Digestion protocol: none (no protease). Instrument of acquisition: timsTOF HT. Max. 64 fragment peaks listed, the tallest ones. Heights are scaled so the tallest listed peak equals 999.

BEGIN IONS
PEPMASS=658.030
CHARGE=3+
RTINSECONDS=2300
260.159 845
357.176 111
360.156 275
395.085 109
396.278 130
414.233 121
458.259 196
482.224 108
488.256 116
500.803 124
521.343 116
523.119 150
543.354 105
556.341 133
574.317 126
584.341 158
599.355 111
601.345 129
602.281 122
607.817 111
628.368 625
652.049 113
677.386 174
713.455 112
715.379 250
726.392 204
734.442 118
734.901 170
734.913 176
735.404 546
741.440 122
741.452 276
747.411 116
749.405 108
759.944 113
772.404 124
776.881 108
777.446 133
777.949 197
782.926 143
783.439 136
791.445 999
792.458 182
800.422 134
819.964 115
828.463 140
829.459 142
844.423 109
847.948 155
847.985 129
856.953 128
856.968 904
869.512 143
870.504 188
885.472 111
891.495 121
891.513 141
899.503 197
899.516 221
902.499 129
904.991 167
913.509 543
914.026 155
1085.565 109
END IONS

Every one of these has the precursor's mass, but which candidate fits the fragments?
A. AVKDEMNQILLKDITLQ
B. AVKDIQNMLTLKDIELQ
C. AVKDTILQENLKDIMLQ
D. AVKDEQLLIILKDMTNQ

C (AVKDTILQENLKDIMLQ).

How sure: high, 99%
Annotation: b14 2+ 791.445, b15 2+ 856.968, y2 260.159, b6 628.368, b16 2+ 913.509, b7 741.452, internal DIM 360.156, b13-NH3 2+ 726.392, internal KDTI 458.259, b12 2+ 677.386, b13 2+ 734.901, b16-NH3 2+ 904.991, b15-H2O 2+ 847.948, b14-NH3 2+ 782.926, b8 869.512, y5-NH3 602.281, b4 414.233, internal KDIM 488.256, y6 747.411, a7 713.455, internal ENL 357.176, y10-NH3 2+ 607.817, y9-H2O 1085.565